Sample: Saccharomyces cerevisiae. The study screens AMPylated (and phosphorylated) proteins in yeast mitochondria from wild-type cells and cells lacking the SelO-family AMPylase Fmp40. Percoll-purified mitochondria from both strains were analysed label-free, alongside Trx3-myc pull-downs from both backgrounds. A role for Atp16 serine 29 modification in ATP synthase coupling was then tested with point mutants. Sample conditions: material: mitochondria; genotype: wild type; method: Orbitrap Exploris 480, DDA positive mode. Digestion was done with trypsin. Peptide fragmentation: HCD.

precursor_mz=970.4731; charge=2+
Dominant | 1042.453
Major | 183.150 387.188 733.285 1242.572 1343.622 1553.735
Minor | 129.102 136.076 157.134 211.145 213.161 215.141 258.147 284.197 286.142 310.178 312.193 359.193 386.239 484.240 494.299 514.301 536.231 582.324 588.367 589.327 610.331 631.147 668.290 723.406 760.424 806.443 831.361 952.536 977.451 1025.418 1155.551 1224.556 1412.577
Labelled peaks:
310.178	y2
668.290	y5
831.361	y6
1042.453	y8
1155.551	y9
1242.572	y10
1343.622	y11
1553.735	y13
286.142	b3
387.188	b4
484.240	b5
129.102	y1-H2O
536.231	y4-H2O
1025.418	y8-NH3
1224.556	y10-H2O
258.147	a3
359.193	a4
183.150	internal PI-CO
211.145	internal PI
215.141	internal LT
312.193	internal LTP
733.285	internal PNYNED
136.076	imm. Y
Top candidate: N(deam)GLTPITSLPNYNEDYK [good]
Calculated monoisotopic mass: 1938.9211 Da
Precursor error: +5.4 ppm
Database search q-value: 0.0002
From protein: 3-oxoacyl-[acyl-carrier-protein] synthase homolog (CEM1, P39525)
Location: 32-48
Organism: Saccharomyces cerevisiae
Measured neutral mass: 1938.932 Da
Order not fixed by the main ion series: N1-L3, P10-N11, N13-D15, Y16-K17